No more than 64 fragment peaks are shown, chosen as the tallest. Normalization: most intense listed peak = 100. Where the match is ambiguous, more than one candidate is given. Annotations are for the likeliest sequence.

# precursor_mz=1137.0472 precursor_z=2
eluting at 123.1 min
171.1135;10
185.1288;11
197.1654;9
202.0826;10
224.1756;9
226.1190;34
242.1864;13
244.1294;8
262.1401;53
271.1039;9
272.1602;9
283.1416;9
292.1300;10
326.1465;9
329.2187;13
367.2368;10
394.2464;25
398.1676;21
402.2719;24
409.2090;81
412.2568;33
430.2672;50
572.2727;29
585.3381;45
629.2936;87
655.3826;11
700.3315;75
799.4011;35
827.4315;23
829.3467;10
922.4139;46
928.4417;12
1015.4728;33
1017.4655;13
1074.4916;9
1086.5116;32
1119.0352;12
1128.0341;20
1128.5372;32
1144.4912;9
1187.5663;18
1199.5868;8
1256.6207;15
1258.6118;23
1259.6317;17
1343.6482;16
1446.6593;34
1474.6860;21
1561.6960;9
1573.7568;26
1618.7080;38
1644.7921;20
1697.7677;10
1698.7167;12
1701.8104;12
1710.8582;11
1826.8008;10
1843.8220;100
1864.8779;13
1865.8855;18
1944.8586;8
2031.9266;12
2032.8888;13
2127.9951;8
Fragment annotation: y2 +DK = 262.1401; y3 +F = 409.2090; y4 +Y = 572.2727; y5 +G = 629.2936; y6 +A = 700.3315; y7 +V = 799.4011; y8 +E = 928.4417; y9 +S = 1015.4728; y10 +A = 1086.5116; y11 +L = 1199.5868; y12 +G = 1256.6207; y13 +S = 1343.6482; y14 +C = 1446.6593; y15 +D = 1561.6960; y16 +G = 1618.7080; y18 +PQ = 1843.8220; y18++ = 922.4139; y19 +T = 1944.8586; b2 +KL = 242.1864; b3 +S = 329.2187; b4 +T = 430.2672; b6 +PQ = 655.3826; b8 +GD = 827.4315; b10 +CS = 1017.4655; b11 +G = 1074.4916; b12 +L = 1187.5663; b13 +A = 1258.6118; b15 +SE = 1474.6860; b16 +V = 1573.7568; b17 +A = 1644.7921; b18 +G = 1701.8104; b19 +Y = 1864.8779; y2-H2O = 244.1294; y18-NH3 = 1826.8008; b2-H2O = 224.1756; b4-H2O = 412.2568; a4 = 402.2719; prec-H2O++ = 1128.0341; prec-NH3++ = 1128.5372; internal-GL = 171.1135; internal-LA = 185.1288; internal-PQ = 226.1190; internal-LAS = 272.1602; internal-PQG = 283.1416; internal-AGY = 292.1300; internal-PQGD = 398.1676; b19 isotope = 1865.8855
Peptide candidates: {"KLSTPQGDCSGLASEVAGYFDK": "firm"}
Molecular formula: C98H153N25O35S
Theoretical neutral mass: 2272.0682 Da
Bond coverage: 18 of 21
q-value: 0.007
Observed mass: 2272.080 Da

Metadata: Digestion: trypsin. Instrument | Q Exactive.